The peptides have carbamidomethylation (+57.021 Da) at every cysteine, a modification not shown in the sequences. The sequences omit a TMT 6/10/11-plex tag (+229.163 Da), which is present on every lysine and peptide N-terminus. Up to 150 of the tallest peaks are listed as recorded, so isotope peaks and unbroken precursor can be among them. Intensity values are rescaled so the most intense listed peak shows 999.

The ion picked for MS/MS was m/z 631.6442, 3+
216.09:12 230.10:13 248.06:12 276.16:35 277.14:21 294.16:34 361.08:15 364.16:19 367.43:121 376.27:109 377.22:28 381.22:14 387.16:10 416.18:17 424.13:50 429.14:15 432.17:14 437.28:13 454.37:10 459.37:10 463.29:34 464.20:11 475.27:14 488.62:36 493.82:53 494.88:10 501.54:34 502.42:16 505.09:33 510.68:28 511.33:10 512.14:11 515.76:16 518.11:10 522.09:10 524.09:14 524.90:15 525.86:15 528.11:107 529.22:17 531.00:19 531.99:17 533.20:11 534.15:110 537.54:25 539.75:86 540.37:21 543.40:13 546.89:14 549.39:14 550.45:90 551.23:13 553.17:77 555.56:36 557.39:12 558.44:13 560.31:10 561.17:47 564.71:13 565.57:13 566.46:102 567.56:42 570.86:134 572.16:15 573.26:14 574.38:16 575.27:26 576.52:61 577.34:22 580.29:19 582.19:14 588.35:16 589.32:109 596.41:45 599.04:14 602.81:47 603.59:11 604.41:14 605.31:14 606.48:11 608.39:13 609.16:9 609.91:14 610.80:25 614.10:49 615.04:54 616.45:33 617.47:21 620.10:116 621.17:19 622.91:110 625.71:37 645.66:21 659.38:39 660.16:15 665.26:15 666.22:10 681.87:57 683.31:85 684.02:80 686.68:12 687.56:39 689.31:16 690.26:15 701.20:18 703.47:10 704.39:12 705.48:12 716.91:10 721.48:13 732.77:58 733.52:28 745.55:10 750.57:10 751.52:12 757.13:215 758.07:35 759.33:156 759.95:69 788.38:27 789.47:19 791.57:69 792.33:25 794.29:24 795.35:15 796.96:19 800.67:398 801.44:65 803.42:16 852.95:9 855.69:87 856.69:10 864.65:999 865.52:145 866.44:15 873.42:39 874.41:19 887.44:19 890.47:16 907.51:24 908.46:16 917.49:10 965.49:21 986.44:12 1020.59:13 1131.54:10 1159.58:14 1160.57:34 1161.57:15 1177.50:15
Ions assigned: 294.16 [y2], 528.11 [y4], 794.29 [y6], 907.51 [y7], 510.68 [y8++], 873.42 [b7], 493.82 [b8++], 550.45 [b9++], 615.04 [b10++], 757.13 [b12++], 800.67 [b13++], 864.65 [b14++], 276.16 [y2-H2O], 855.69 [b14-H2O++], 683.31 [b11++ or b5-H2O], 529.22 [y4 isotope], 795.35 [y6 isotope], 874.41 [b7 isotope], 908.46 [y7 isotope]
Proposed sequence: GDVAEGDLIEHFSQF
Assignment confidence: secure
Formula: C82[13C]4H126N19[15N]O28; Precursor mass error: -2.5 ppm; Protein's organism: Rattus norvegicus; Peptide ends: one end was not made by the enzyme; Order not shown by the fragments: G1-D7

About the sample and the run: Sample: Rattus norvegicus. Sample conditions: strain: Han Wistar (RjHan:WI); time: 12 weeks on diet; diet: CDAA and CSAA animals mixed in one TMT plex. Protein cleavage by trypsin. The peptide ions were fragmented by CID; the mass spectrometer was Orbitrap Fusion Lumos. Fragment m/z values are accurate only to about 0.5.